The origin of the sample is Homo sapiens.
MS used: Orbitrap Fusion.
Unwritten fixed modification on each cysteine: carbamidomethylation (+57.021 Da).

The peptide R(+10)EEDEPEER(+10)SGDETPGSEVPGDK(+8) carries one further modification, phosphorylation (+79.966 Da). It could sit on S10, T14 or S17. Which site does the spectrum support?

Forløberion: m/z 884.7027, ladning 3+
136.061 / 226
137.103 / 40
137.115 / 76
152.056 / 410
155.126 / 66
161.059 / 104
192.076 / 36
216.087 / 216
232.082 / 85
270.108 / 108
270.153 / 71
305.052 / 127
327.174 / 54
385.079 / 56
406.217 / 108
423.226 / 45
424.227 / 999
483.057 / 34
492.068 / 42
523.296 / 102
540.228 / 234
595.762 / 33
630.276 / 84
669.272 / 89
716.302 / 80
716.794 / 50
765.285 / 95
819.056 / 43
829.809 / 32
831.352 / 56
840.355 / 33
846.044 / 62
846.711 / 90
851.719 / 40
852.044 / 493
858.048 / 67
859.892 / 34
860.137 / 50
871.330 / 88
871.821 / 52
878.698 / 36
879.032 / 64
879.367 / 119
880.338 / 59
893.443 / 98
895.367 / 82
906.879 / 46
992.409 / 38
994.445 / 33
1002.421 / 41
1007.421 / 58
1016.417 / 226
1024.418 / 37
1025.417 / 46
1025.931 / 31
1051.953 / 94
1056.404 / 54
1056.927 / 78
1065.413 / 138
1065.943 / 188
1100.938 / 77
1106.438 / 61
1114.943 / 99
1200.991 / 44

Fits S10, not T14: b_12^2 at 765.285 and b_13^2 at 829.809. Looking at b_12^2 at 765.285, b_13^2 at 829.809 and y_9 at 893.443, the match is with S10, not with S17. Position of the modification: S10. Written out: R(+10)EEDEPEER(+10)S(ph)GDETPGSEVPGDK(+8).

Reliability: 0.99
What each peak is:
- y_1-H2O, 137.115
- y_1, 155.126
- int. PGD, 270.108
- y_2, 270.153
- y_3, 327.174
- y_4-H2O, 406.217
- y_4, 424.227
- y_5, 523.296
- b_4, 540.228
- b_9^2, 595.762
- b_10-H3PO4^2, 630.276
- b_5, 669.272
- b_12-H3PO4^2, 716.302
- b_12-H3PO4^2 M+1, 716.794
- b_12^2, 765.285
- b_13^2, 829.809
- b_14-H3PO4^2, 831.352
- parent-H3PO4^3, 852.044
- b_14-H2O^2, 871.330
- b_14-NH3^2, 871.821
- parent-H2O^3, 878.698
- parent-NH3^3, 879.032
- y_16^2, 879.367
- b_14^2, 880.338
- y_9, 893.443
- b_7, 895.367
- y_18^2, 992.409
- b_18-H3PO4^2, 1016.417
- b_8, 1024.418
- b_8 M+1, 1025.417
- b_18-H2O^2, 1056.404
- y_19^2, 1056.927
- b_18^2, 1065.413
- b_19-H3PO4^2, 1065.943
- b_19-NH3^2, 1106.438
- b_19^2, 1114.943